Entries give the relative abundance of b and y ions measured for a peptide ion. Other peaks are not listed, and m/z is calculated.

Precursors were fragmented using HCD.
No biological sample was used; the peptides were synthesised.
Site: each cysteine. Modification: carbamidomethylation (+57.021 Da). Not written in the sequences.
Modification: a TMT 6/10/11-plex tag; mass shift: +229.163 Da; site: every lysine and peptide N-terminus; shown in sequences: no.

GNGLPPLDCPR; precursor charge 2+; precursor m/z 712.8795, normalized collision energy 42
175.119 54 (y1)
272.172 28 (y2)
287.192 16 (b1)
401.235 25 (b2)
427.713 1 (y7^2)
432.202 100 (y3)
458.256 90 (b3)
571.340 79 (b4)
660.313 1 (y5)
668.393 4 (b5)
757.366 8 (y6)
854.419 28 (y7)
878.530 1 (b7)
993.557 5 (b8)
1024.524 2 (y9)

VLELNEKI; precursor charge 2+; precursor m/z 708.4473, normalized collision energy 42
329.239 100 (b1)
442.323 50 (b2)
489.360 42 (y2)
571.365 91 (b3)
618.402 17 (y3)
642.900 7 (b7^2)
684.449 27 (b4)
732.445 28 (y4)
798.492 23 (b5)
845.529 19 (y5)
927.535 19 (b6)
974.572 18 (y6)
1087.656 18 (y7)

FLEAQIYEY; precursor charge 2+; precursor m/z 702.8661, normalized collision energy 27
182.081 6 (y1)
311.124 5 (y2)
474.187 5 (y3)
490.323 2 (b2)
619.365 11 (b3)
690.402 11 (b4)
818.461 100 (b5)
931.545 92 (b6)
1094.608 32 (b7)
1223.651 8 (b8)

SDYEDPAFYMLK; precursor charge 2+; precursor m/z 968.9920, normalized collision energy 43
317.202 18 (b1)
376.276 48 (y1)
432.229 98 (b2)
489.360 23 (y2)
595.292 22 (b3)
620.400 19 (y3)
724.335 30 (b4)
783.464 13 (y4)
839.362 100 (b5)
930.532 7 (y5)
936.415 7 (b6)
1007.452 16 (b7)
1098.622 14 (y7)
1154.520 10 (b8)
1317.584 2 (b9)

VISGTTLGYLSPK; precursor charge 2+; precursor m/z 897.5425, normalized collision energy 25
329.239 39 (b1)
376.276 8 (y1)
442.323 33 (b2)
473.328 100 (y2)
529.355 17 (b3)
560.361 50 (y3)
586.376 8 (b4)
673.445 21 (y4)
687.424 12 (b5)
733.427 2 (y12^2)
788.472 16 (b6)
836.508 12 (y5)
893.529 38 (y6)
901.556 26 (b7)
958.577 16 (b8)
1006.613 12 (y7)
1107.661 11 (y8)
1121.640 22 (b9)
1208.709 4 (y9)
1234.724 28 (b10)
1265.730 12 (y10)
1321.756 45 (b11)
1352.762 22 (y11)
1465.846 22 (y12)

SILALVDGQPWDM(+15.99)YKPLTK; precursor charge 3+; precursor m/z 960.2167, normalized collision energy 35
317.202 27 (b1)
376.276 33 (y1)
430.286 37 (b2)
477.323 18 (y2)
522.863 8 (y5^2)
543.370 48 (b3)
590.407 4 (y3)
604.394 12 (y6^2)
614.407 68 (b4)
677.912 13 (y7^2)
687.460 100 (y4)
727.492 63 (b5)
826.560 29 (b6)
876.992 13 (y10^2)
941.587 46 (b7)
969.532 7 (y12^2)
998.608 14 (b8)
1044.718 8 (y5)
1076.579 4 (y14^2)
1096.595 4 (b15^2)
1126.667 38 (b9)
1133.121 2 (y15^2)
1168.640 4 (y16^2)
1207.781 7 (y6)
1524.826 7 (b12)

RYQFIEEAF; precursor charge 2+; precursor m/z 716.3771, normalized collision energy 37
166.086 38 (y1)
237.123 15 (y2)
386.271 8 (b1)
412.734 26 (b4^2)
469.276 25 (b5^2)
533.798 100 (b6^2)
549.335 6 (b2)
598.319 94 (b7^2)
633.838 23 (b8^2)
677.393 7 (b3)
824.462 16 (b4)
937.546 8 (b5)
1066.588 19 (b6)
1195.631 15 (b7)
1266.668 2 (b8)

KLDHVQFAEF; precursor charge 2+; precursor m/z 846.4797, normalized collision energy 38
166.086 5 (y1)
526.337 73 (b5^2)
587.428 23 (b1)
590.366 100 (b6^2)
663.900 20 (b7^2)
699.419 10 (b8^2)
700.512 8 (b2)
763.940 5 (b9^2)
815.539 43 (b3)
952.598 15 (b4)
1051.666 5 (b5)

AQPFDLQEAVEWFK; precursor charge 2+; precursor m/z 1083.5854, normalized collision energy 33
301.207 41 (b1)
376.276 38 (y1)
429.266 100 (b2)
523.344 30 (y2)
526.319 2 (b3)
673.387 8 (b4)
709.423 33 (y3)
788.414 53 (b5)
838.466 24 (y4)
869.456 3 (y12^2)
901.498 11 (b6)
937.534 11 (y5)
1008.572 14 (y6)
1029.557 9 (b7)
1137.614 8 (y7)
1158.599 9 (b8)
1229.636 7 (b9)
1265.673 5 (y8)
1328.705 6 (b10)
1378.757 14 (y9)
1457.747 8 (b11)
1493.784 3 (y10)
1643.827 2 (b12)
1737.905 8 (y12)